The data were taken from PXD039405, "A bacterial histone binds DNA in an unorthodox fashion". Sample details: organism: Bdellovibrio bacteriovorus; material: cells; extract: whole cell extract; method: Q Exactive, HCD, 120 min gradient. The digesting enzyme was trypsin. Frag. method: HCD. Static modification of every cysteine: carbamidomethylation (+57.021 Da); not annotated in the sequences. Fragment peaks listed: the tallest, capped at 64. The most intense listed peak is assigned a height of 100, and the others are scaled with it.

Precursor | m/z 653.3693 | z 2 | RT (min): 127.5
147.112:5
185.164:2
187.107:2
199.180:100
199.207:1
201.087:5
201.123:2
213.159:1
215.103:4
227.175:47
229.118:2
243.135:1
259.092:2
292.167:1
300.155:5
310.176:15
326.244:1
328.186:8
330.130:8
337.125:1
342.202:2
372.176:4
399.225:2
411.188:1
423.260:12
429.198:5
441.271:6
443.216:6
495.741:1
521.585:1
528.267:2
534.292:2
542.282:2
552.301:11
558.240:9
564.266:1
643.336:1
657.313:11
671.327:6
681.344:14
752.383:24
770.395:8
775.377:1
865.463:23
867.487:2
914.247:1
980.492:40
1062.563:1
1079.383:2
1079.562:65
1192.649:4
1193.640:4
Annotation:
- 147.112: y1
- 310.176: y2
- 423.260: y3
- 552.301: y4
- 681.344: y5
- 752.383: y6
- 865.463: y7
- 980.492: y8
- 1079.562: y9
- 1192.649: y10
- 227.175: b2
- 326.244: b3
- 441.271: b4
- 292.167: y2-H2O
- 534.292: y4-H2O
- 199.180: a2
- 185.164: internal IV-CO
- 187.107: internal VD-CO
- 201.087: internal AE
- 201.123: internal DL-CO
- 213.159: internal IV
- 215.103: internal VD
- 229.118: internal DL
- 243.135: internal EL
- 259.092: internal EE
- 300.155: internal DLA
- 328.186: internal IVD
- 330.130: internal AEE
- 372.176: internal EEL
- 399.225: internal VDLA
- 429.198: internal DLAE
- 443.216: internal LAEE
ID: LIVDLAEELYK (near certain, 99%)
Mods: none; Chemical formula: C61H100N12O19; Precursor error: +1.0 ppm; Precursor neutral mass: 1304.724 Da; Order not shown by the fragments: none